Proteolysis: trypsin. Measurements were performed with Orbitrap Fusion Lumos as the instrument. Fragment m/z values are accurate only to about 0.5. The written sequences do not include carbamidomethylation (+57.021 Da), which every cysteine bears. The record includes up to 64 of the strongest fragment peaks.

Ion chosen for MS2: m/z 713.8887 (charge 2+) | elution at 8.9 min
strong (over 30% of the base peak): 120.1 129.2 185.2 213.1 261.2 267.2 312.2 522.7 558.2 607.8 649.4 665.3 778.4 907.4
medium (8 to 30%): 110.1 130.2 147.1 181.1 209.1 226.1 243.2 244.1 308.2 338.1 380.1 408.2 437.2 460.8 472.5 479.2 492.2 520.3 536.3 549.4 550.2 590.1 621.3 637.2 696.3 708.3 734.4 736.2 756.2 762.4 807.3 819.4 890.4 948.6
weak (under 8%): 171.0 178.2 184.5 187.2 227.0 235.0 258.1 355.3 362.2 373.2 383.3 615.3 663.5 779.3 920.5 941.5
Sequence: LVVAHELGEAFNK
Assignment confidence: 0.99
Competing matches: none found
Calculated monoisotopic mass: 1425.7616 Da
Precursor error: +0.9 ppm
Share of listed intensity explained: 70%
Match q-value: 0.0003
Residues the ladder does not order: L1-V2
Interpreted peaks: 110.1 = imm(H); 120.1 = imm(F); 129.2 = y1-H2O; 147.1 = y1; 185.2 = a2; 213.1 = b2; 243.2 = y2-H2O; 244.1 = y2-NH3; 261.2 = y2; 312.2 = b3; 355.3 = a4; 383.3 = b4; 408.2 = y3; 479.2 = y4; 520.3 = b5; 522.7 = y9 2+; 558.2 = y10 2+; 607.8 = y11 2+; 621.3 = a6; 649.4 = b6; 665.3 = y6; 734.4 = a7; 762.4 = b7; 778.4 = y7; 779.3 = y7 13C; 819.4 = b8; 890.4 = y8-NH3; 907.4 = y8; 920.5 = a9; 948.6 = b9